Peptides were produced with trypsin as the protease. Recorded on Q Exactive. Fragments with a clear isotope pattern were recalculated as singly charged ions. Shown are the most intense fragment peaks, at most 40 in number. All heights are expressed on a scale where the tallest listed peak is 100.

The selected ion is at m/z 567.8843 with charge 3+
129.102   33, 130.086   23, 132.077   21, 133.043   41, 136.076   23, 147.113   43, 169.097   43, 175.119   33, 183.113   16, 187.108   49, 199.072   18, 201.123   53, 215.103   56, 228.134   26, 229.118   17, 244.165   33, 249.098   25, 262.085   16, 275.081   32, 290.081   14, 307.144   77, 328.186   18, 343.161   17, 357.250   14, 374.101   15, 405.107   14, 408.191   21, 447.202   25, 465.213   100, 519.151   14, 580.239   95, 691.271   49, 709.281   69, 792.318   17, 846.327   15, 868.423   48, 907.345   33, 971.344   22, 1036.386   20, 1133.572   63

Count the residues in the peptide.
Length: 14 residues.

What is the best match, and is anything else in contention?
VDINC[Carbamidomethyl]EDM[Oxidation]EDGTC[Carbamidomethyl]K (confident)

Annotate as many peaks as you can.
y1 (147.113), y2 (307.144), y3 (408.191), y4 (465.213), y5 (580.239), y6 (709.281), y8 (971.344), b2 (215.103), b3 (328.186), b7 (846.327), y1-H2O (129.102), y1-NH3 (130.086), y4-H2O (447.202), y6-H2O (691.271), y7-CH4SO (792.318), y8-CH4SO (907.345), y9-CH4SO (1036.386), a2 (187.108), int. DI-CO (201.123), int. IN (228.134), int. DI (229.118), int. TC[Carbamidomethyl] (262.085), int. NC[Carbamidomethyl] (275.081), int. C[Carbamidomethyl]E (290.081), int. DIN (343.161), int. C[Carbamidomethyl]ED (405.107), int. NC[Carbamidomethyl]ED (519.151), immonium C(cam) (133.043)

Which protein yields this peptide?
Filamin-C (FLNC, Q14315, Homo sapiens), residues 2084 to 2097 (not unique: other genes encoding it, 1).

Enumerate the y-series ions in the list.
y1, y2, y3, y4, y5, y6 and y8.